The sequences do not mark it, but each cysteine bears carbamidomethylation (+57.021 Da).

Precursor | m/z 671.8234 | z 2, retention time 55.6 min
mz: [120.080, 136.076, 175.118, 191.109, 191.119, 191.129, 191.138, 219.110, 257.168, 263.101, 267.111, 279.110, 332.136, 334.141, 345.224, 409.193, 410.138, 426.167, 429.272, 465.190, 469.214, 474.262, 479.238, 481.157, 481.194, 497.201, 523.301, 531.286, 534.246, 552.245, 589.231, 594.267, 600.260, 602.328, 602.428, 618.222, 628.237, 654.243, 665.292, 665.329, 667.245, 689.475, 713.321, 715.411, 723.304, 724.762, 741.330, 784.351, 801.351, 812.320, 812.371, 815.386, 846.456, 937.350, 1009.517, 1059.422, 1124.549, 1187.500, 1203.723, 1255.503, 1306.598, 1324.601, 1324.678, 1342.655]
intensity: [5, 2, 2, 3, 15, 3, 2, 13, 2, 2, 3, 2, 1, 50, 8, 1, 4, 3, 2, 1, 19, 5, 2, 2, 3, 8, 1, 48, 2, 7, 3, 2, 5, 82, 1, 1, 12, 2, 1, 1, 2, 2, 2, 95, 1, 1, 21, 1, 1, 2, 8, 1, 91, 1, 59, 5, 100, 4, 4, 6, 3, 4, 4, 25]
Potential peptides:
  AFDYMLAGEGIR | 99%
Calculated mass: 1341.6387 Da
Mass error: -4.8 ppm
Matched intensity: 85%
Measured neutral mass: 1341.632 Da
Order taken from the database: A1-F2, G10-I11
Fragment ions: y1 = 175.118 | y3 = 345.224 | y4 = 474.262 | y5 = 531.286 | y6 = 602.328 | y7 = 715.411 | y8 = 846.456 | y9 = 1009.517 | y10 = 1124.549 | b2 = 219.110 | b3 = 334.141 | b4 = 497.201 | b5 = 628.237 | b6 = 741.330 | b7 = 812.371 | b6-18 = 723.304 | a2 = 191.119 | parent = 1342.655 | FD internal = 263.101 | DYM internal = 410.138 | FDY internal = 426.167 | Imm-F = 120.080 | Imm-Y = 136.076

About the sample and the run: The analysed material came from Gossypium hirsutum. Recorded for this sample: material: cottonseed meal protein isolate; treatment: gossypol removal (phosphoric acid in ethanol). The proteins had been digested by trypsin. Spectra from TripleTOF 6600.